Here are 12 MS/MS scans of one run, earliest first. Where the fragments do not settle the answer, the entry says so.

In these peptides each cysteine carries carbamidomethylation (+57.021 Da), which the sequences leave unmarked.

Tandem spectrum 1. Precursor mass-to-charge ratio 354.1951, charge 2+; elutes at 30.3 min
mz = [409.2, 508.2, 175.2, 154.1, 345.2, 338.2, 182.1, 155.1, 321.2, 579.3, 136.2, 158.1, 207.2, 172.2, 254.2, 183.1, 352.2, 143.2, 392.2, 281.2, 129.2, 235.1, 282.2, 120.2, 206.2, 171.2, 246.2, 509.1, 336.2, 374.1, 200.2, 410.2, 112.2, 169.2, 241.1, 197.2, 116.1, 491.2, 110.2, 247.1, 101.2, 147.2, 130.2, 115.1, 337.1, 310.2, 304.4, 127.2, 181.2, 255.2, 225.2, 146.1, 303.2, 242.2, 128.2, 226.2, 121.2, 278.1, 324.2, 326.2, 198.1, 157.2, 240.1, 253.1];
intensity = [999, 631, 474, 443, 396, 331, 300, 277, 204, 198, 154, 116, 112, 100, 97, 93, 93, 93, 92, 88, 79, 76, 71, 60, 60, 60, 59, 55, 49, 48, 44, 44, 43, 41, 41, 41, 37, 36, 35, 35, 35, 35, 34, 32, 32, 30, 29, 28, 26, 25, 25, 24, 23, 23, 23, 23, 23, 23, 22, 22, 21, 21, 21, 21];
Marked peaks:
- immonium F, 120.2
- b2, 129.2
- y1-H2O, 157.2
- y1-NH3, 158.1
- y1, 175.2
- y2, 246.2
- y5-H2O 2+, 281.2
- y5, 579.3
Potential peptides:
1. AGSFVAR 0.35

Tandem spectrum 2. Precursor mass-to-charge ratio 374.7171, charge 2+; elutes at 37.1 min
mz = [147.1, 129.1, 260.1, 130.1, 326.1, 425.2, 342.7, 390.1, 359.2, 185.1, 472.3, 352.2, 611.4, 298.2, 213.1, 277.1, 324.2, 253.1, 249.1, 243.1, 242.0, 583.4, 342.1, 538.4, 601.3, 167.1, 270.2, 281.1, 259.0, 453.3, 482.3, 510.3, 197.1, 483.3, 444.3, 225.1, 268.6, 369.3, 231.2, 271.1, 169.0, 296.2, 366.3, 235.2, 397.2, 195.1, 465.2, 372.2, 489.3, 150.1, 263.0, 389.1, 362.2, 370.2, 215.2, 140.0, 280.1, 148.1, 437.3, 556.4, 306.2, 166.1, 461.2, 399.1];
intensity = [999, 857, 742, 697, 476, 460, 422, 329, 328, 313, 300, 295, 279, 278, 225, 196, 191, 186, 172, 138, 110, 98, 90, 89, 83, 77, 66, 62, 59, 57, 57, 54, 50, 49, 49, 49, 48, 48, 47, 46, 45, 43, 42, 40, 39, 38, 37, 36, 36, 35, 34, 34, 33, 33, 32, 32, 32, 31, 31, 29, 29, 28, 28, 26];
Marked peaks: nothing assigned
Potential peptides: unknown

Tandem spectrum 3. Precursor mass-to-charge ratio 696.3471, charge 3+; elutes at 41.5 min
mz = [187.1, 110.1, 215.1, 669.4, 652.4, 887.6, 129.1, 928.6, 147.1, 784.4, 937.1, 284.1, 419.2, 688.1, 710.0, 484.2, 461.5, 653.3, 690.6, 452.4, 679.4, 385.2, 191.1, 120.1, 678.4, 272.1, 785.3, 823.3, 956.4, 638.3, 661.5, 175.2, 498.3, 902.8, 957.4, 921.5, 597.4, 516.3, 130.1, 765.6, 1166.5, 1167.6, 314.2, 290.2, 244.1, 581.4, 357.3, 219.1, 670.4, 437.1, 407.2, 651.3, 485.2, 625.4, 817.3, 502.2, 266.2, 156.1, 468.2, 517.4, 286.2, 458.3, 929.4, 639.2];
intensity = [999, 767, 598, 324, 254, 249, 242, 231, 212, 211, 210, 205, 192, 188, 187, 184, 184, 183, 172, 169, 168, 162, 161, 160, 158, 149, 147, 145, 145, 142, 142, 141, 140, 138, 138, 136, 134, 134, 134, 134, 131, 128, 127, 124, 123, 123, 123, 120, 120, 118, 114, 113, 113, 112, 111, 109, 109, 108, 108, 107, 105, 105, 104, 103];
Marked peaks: nothing assigned
Potential peptides: unknown

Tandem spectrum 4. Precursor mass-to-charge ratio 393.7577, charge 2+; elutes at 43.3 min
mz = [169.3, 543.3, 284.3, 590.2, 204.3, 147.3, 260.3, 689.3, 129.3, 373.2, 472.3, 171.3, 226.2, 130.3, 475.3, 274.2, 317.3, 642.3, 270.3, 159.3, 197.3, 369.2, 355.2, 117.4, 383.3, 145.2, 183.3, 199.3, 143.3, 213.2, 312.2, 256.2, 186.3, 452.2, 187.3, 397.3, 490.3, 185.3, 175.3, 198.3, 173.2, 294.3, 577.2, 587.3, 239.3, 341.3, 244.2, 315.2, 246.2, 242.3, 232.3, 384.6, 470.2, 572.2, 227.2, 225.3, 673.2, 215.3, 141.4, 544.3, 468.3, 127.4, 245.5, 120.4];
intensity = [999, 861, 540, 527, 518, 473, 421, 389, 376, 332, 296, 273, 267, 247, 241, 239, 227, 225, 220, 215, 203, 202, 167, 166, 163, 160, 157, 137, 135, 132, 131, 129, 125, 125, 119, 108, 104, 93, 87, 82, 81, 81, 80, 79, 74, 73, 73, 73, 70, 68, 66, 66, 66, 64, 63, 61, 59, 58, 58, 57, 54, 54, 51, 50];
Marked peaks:
- y1, 147.3
- b3-H2O, 226.2
- y2-H2O, 242.3
- b3, 244.2
- y2, 260.3
- b4, 315.2
- y3-H2O, 355.2
- y3, 373.2
- y4, 472.3
- y5, 543.3
- y5 13C, 544.3
- y6, 642.3
Potential peptides:
1. GSVAVLIK 0.95

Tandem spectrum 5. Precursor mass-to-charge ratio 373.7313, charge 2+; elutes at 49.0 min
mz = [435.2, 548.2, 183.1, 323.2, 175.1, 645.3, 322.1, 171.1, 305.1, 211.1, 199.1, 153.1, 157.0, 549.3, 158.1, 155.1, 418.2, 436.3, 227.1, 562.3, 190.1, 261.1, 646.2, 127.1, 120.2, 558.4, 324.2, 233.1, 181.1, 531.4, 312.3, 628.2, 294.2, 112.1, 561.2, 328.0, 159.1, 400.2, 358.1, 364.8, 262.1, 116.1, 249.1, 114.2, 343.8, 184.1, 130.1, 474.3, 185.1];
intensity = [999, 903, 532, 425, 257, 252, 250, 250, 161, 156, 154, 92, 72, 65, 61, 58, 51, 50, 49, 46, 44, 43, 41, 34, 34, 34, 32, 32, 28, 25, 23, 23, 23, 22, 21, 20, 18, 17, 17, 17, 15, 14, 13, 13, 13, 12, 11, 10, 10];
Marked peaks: nothing assigned
Potential peptides: unassigned

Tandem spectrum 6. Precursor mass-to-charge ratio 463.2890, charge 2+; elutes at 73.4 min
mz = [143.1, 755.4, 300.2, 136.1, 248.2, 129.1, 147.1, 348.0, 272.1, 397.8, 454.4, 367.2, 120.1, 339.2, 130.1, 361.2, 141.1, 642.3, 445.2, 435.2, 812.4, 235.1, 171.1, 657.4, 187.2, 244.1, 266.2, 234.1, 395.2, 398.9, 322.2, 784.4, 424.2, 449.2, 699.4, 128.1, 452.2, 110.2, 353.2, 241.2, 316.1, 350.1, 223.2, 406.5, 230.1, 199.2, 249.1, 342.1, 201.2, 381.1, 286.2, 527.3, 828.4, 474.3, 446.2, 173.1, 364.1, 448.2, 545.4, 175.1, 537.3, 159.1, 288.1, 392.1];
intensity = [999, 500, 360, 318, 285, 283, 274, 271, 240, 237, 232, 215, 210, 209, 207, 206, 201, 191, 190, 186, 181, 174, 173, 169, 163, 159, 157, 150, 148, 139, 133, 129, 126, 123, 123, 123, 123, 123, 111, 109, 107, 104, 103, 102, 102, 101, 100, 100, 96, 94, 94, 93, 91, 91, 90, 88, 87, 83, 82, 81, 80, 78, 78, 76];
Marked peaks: nothing assigned
Potential peptides: unassigned

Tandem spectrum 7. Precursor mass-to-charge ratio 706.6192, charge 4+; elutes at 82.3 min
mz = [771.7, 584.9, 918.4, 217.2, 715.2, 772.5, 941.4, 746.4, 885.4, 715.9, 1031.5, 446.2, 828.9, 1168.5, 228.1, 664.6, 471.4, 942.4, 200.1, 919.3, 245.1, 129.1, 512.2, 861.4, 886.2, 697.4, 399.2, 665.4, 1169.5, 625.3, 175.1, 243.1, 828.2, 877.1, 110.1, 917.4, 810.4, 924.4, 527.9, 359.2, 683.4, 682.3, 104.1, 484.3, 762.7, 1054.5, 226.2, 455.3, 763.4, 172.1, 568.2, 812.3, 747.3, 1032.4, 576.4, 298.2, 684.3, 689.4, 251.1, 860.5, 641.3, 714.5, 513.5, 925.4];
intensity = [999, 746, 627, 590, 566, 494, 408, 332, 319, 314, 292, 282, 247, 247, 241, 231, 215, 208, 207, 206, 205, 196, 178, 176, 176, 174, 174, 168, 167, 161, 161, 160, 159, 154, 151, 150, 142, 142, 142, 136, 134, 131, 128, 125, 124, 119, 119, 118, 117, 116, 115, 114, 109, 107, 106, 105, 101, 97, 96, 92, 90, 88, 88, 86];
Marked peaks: nothing assigned
Potential peptides: none found

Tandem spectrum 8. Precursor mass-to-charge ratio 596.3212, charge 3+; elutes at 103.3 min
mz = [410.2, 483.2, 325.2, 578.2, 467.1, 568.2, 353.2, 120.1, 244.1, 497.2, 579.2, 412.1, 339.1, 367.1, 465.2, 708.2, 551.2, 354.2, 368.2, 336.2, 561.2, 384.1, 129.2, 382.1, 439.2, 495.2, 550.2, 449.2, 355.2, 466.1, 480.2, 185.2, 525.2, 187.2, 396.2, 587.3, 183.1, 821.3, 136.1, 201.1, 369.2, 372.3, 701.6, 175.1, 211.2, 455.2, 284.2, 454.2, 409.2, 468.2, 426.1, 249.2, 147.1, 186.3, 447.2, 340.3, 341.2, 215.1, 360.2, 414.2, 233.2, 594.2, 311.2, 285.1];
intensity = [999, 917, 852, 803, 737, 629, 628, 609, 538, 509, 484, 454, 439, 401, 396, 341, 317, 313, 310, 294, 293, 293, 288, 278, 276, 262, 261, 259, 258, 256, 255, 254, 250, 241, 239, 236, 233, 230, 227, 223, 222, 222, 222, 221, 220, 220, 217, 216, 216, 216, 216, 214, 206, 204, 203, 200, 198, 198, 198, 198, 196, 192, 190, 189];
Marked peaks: nothing assigned
Potential peptides: none found

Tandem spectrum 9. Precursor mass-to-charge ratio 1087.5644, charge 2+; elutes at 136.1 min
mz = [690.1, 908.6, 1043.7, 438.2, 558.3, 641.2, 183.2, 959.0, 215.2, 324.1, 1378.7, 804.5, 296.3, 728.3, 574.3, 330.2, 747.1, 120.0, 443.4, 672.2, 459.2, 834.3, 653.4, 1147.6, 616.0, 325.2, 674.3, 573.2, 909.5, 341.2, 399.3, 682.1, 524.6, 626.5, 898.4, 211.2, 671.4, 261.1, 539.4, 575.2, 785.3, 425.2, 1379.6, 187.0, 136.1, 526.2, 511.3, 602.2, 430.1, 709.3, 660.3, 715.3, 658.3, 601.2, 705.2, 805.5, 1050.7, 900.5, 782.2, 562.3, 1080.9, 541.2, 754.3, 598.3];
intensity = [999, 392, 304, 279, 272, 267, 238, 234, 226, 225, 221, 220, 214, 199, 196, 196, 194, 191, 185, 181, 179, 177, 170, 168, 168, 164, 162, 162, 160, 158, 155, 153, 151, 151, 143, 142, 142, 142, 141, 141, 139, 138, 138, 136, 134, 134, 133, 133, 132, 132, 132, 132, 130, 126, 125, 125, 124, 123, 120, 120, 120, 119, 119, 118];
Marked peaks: nothing assigned
Potential peptides: none found

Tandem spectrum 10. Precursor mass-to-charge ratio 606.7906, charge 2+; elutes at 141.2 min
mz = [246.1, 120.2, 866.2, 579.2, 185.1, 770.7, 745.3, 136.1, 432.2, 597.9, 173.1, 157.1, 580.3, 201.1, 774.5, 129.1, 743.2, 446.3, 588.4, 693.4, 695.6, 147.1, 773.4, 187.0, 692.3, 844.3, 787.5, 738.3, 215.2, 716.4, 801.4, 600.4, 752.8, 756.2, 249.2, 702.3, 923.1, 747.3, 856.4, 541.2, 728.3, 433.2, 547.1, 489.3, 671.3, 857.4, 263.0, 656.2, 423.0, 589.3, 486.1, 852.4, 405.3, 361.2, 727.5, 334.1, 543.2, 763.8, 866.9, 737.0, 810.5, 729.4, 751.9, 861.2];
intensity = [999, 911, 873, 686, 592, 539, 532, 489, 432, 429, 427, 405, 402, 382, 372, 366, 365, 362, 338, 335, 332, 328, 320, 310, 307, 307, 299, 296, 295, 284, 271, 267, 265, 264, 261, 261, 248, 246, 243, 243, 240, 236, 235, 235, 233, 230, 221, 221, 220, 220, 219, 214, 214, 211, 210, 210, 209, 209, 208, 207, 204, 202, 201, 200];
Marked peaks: nothing assigned
Potential peptides: unassigned

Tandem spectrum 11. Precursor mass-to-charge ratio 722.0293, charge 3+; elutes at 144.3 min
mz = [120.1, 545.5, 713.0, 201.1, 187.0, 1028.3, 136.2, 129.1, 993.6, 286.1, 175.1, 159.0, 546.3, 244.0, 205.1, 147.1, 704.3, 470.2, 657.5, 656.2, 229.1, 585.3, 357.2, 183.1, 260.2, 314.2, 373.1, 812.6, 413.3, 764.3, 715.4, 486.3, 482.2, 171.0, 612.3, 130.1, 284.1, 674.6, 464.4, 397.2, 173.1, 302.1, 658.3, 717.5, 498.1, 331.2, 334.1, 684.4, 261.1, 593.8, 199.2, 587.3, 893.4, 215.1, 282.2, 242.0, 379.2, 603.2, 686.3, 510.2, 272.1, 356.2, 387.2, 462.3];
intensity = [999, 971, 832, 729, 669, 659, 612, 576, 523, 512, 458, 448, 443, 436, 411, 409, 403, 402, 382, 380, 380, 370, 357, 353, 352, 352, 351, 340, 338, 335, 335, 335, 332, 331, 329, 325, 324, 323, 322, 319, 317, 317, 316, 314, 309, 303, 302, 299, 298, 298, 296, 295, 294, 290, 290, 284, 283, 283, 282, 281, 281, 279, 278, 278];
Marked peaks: nothing assigned
Potential peptides: no peptide assigned

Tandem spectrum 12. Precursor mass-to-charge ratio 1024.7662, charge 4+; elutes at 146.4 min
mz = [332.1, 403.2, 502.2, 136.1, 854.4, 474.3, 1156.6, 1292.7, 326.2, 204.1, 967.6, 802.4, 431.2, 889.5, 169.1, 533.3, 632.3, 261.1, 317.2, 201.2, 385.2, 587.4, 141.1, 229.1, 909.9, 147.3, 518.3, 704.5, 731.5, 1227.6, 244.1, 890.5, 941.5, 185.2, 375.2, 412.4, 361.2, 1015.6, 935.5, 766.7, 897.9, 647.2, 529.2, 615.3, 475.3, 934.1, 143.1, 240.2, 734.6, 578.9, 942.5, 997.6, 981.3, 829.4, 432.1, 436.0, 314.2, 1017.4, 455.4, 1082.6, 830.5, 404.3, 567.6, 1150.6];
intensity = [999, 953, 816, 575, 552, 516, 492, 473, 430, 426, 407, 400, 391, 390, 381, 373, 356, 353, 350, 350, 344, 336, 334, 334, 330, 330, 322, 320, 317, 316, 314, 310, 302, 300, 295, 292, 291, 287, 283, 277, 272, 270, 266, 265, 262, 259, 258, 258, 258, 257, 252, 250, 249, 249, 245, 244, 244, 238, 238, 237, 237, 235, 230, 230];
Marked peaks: nothing assigned
Potential peptides: none found

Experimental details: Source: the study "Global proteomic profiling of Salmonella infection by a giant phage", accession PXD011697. The sample was sourced from Salmonella phage SPN3US. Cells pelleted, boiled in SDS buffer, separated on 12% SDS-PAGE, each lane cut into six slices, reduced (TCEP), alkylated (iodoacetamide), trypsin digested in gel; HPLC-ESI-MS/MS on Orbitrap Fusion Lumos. Recorded for this sample: material: cells; medium: M9CA medium with glucose. Protease: trypsin. The data come from Orbitrap Fusion Lumos. Fragment masses are of low resolution, good to about 0.5 m/z.